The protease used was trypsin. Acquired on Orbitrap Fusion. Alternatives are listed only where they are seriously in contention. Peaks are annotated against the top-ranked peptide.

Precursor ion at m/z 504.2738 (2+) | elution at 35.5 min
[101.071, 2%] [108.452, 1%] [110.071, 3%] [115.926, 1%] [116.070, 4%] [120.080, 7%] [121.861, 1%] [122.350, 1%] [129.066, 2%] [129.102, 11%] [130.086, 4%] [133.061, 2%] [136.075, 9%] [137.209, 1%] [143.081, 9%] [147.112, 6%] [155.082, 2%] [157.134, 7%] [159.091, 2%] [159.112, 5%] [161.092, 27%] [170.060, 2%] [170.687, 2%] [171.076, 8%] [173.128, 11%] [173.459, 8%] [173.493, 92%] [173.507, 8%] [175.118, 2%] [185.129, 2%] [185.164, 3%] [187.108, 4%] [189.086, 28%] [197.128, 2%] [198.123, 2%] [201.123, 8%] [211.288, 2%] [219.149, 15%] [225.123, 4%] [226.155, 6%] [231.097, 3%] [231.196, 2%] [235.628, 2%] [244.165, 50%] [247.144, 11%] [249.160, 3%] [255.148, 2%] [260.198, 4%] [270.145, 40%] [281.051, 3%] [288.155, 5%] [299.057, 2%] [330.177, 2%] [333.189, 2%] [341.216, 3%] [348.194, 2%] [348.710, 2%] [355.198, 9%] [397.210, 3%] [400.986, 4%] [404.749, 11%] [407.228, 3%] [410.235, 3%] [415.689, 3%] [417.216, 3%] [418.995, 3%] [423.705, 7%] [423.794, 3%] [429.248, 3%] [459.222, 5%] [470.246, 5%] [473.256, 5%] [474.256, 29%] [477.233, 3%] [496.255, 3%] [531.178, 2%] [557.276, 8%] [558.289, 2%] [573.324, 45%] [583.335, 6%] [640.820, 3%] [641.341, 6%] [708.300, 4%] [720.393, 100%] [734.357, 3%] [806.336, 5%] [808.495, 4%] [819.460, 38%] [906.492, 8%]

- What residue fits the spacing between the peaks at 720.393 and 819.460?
  Measured gap 99.067 versus residue mass 99.068: a match to valine (V).

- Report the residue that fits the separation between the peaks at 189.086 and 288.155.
  The gap equals 99.069 and corresponds to valine (V), which has a residue mass of 99.068.

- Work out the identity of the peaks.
  720.393 y6
244.165 y2
573.324 y5
270.145 b3-H2O
819.460 y7
474.256 y4
189.086 b2
161.092 a2
219.149 internal-VF-CO
173.128 internal-VT-CO
247.144 internal-VF
129.102 y1-H2O
355.198 y3-H2O
171.076 b2-H2O
201.123 internal-VT
906.492 y8
120.080 imm(F)
147.112 y1
226.155 y2-H2O
288.155 b3
159.112 internal-SV-CO
187.108 internal-SV
130.086 y1-NH3
477.233 internal-FVTE
231.097 internal-TE
417.216 b4-H2O
410.235 y7++
348.194 internal-FVT

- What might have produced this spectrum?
  TSVFVTEPK 99%

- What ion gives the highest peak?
  Peak at m/z 720.393, assigned y6: the last 6 residues (FVTEPK), charge 1+.

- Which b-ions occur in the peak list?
  b2 and b3.

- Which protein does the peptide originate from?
  Myosin heavy chain 8 (MYH8, A0A8W4FM10), residues 38 to 46.

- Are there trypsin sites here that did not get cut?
  Missed sites: 0.